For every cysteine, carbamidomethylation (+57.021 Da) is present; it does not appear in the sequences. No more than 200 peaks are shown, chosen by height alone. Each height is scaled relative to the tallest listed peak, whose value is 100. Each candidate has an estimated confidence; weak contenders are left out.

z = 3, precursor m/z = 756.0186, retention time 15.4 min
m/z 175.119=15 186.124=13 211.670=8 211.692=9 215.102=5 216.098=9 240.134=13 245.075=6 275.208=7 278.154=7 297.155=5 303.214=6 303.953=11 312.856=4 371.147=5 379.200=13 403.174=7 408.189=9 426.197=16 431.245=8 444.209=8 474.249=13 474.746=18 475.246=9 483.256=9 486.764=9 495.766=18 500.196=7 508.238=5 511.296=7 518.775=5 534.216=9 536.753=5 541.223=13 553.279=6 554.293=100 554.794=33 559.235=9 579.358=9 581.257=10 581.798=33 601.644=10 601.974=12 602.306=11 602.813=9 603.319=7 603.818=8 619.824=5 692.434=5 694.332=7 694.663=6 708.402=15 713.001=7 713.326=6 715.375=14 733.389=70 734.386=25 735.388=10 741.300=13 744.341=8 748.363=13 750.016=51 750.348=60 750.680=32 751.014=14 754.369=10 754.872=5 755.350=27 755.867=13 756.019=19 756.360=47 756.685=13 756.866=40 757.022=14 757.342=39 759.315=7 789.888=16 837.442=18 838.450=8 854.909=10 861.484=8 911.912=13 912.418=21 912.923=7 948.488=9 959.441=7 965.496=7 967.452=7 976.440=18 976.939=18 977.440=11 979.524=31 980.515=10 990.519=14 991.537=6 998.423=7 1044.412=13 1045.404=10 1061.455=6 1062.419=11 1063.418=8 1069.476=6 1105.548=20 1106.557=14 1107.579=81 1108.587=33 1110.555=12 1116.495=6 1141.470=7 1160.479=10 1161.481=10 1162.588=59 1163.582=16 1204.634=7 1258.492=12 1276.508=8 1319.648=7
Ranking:
1. EGKEDEASTDVDEKPKETMK (almost certain, 99%)
PTMs: none
Calculated monoisotopic mass: 2265.0318 Da
Precursor mass error: +0.9 ppm
Bonds covered: 15 of 19
Taxon: Mus musculus
Order taken from the database: G2-K3, S8-T9, P15-K16, M19-K20
Ion assignments: 278.154 [y2]; 297.155 [b3-H2O]; 379.200 [y3]; 426.197 [b4-H2O]; 431.245 [y7^2+]; 444.209 [b4]; 486.764 [y8-H2O^2+]; 495.766 [y8^2+]; 508.238 [y4]; 541.223 [b5-H2O]; 553.279 [y9^2+]; 559.235 [b5]; 581.257 [b11^2+]; 713.001 [y19^3+]; 715.375 [y6-H2O]; 733.389 [y6]; 734.386 [y6 iso1]; 735.388 [y6 iso2]; 741.300 [b7-H2O]; 750.016 [p-H2O^3+]; 750.348 [p-H2O^3+ iso1]; 750.680 [p-H2O^3+ iso2]; 751.014 [p-H2O^3+ iso3]; 754.369 [y13^2+]; 754.872 [y13^2+ iso1]; 756.019 [p^3+]; 756.360 [p^3+ iso1]; 759.315 [b7]; 789.888 [y14^2+]; 861.484 [y7]; 911.912 [y16^2+]; 912.418 [y16^2+ iso1]; 912.923 [y16^2+ iso2]; 967.452 [y17-H2O^2+]; 976.440 [y17^2+]; 976.939 [y17^2+ iso1]; 977.440 [y17^2+ iso2]; 990.519 [y8]; 1044.412 [b10-H2O]; 1062.419 [b10]; 1063.418 [b10 iso1]; 1105.548 [y9]; 1106.557 [y9 iso1]; 1161.481 [b11]; 1204.634 [y10]; 1258.492 [b12-H2O]; 1276.508 [b12]; 1319.648 [y11]
Likely also present: CNKMPVKDTTYR (2+, m/z 756.87): 175.119 [y1]; 403.174 [b3]; 534.216 [b4]; 979.524 [y8]; 1110.555 [y9]

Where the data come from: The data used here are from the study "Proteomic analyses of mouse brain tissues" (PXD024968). The sample analysed here came from Mus musculus. Tissue proteins run briefly into an SDS-PAGE gel, single band excised, trypsin digested; label-free shotgun LC-MS/MS on a Q Exactive HF; Mascot search against mouse SwissProt. Cleaved with trypsin. Fragmentation by HCD; spectra measured on Q Exactive HF.